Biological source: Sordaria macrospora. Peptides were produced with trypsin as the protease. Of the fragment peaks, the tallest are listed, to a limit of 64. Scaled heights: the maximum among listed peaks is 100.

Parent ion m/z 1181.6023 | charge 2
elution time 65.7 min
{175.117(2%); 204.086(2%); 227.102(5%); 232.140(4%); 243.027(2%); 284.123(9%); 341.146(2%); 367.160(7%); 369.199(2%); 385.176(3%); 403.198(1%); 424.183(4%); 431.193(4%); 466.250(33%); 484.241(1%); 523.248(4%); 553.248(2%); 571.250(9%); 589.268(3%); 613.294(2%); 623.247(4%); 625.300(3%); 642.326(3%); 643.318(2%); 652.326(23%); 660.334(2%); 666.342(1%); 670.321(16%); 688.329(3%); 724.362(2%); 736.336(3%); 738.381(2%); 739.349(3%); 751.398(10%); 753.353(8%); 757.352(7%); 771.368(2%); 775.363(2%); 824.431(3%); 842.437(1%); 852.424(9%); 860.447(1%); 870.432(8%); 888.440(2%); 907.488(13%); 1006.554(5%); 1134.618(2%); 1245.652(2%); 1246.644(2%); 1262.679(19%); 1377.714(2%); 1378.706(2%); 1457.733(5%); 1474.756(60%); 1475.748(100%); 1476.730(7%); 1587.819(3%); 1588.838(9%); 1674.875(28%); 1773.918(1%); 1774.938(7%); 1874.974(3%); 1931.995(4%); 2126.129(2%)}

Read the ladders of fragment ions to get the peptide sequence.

Converting the precursor at m/z 1181.6023 (2+) to neutral mass gives 2361.190 Da.

y series, read from the C-terminus, beginning at water plus a proton (19.018):
y1 175.117: +156.099 = R
y2 232.140: +57.023 = G
y3 369.199: +137.059 = H
y4 466.250: +97.051 = P
y5 652.326: +186.076 = W
y6 751.398: +99.072 = V
y(n) 907.488: +156.090 = maybe R, or G + V; order not shown
y(n) 1006.554: +99.066 = V
y(n) 1134.618: +128.064 = Q
y(n) 1262.679: +128.061 = Q
y(n) 1377.714: +115.035 = D
y(n) 1474.756: +97.042 = P
y(n) 1674.875: +200.119 = maybe L/I + S, or T + V; order not shown
y(n) 1874.974: +200.099 = maybe A + E, or L/I + S, or T + V; order not shown
y(n) 1931.995: +57.021 = G
Last y ion to whole peptide (MH+): 430.20 = an unresolved gap

For the b series, read from the N-terminus and start from a proton (1.007):
b(n) 431.193: +430.186 = an unresolved gap
b(n) 589.268: +158.075 = maybe A + S, or G + T; order not shown
b(n) 688.329: +99.061 = V
b(n) 775.363: +87.034 = S
b(n) 888.440: +113.077 = L/I

Joining the ladders at b 589.268 and y 1874.974: 101.04 = T

From these steps alone: <430.186>GTVSLPDQQV<156.090>VWPHGR. L is written for L/I.

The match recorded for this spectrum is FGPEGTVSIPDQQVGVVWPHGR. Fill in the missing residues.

430.186 = FGPE (calculated 430.185)
156.090 = GV (calculated 156.090)
Calculated mass 2361.187 Da; observed 2361.190 Da.

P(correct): 0.99
Ion assignments:
mz,ion
175.117,y1+
227.102,internal PE
232.140,y2+
284.123,internal GPE
341.146,internal PDQ
369.199,y3+
403.198,a4+
431.193,b4+
466.250,y4+
484.241,internal PEGTV
571.250,b6-H2O+
589.268,b6+
652.326,y5+
660.334,a7+
670.321,b7-H2O+
688.329,b7+
751.398,y6+
757.352,b8-H2O+
775.363,b8+
860.447,a9+
870.432,b9-H2O+
888.440,b9+
907.488,y8+
1006.554,y9+
1134.618,y10+
1245.652,y11-NH3+
1262.679,y11+
1377.714,y12+
1378.706,y12+ iso1
1457.733,y13-NH3+
1474.756,y13+
1475.748,y13+ iso1
1587.819,y14+
1674.875,y15+
1773.918,y16+
1874.974,y17+
1931.995,y18+